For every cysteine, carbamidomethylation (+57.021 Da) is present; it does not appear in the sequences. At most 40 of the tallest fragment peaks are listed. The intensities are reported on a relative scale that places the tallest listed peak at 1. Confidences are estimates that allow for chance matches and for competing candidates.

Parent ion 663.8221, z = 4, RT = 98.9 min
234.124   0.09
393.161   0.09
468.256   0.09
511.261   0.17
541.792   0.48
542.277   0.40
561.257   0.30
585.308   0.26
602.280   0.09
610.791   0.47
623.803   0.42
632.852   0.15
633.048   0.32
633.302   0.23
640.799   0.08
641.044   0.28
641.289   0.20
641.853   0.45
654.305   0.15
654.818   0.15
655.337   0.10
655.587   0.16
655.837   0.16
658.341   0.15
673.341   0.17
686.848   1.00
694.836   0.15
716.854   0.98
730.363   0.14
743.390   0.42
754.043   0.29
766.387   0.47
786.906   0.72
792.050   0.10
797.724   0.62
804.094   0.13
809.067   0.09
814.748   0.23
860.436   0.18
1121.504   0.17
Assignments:
234.124,a2+
393.161,b3+
511.261,y13+++
542.277,y9++
561.257,b10++
602.280,b11-NH3++
610.791,b11++
623.803,y10++
654.305,b12++
658.341,y17+++
673.341,y11++
694.836,b13-H2O++
716.854,y12++
730.363,y19+++
754.043,y20+++
766.387,y13++
797.724,y21+++
1121.504,b10+
Sequence: NFMAESRDGLVSVYPAPQYQSHR (highly likely)
PTMs: none
Bond coverage: 9 of 22
From protein: Synapse differentiation-inducing gene protein 1 (Syndig1, A2ANU3)
Residues: 30-52
Precursor neutral mass: 2651.259 Da

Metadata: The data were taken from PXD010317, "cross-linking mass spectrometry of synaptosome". The sample derives from Mus musculus. Conditions of this sample: run type: fraction series; strain: C57BL/6; material: cerebellum; extract: synaptosome fraction; treatment: DSSO cross-linking; fraction: SCX fraction 18. Digested with trypsin. Tandem mass spectra were obtained on LTQ Orbitrap Elite by means of CID fragmentation.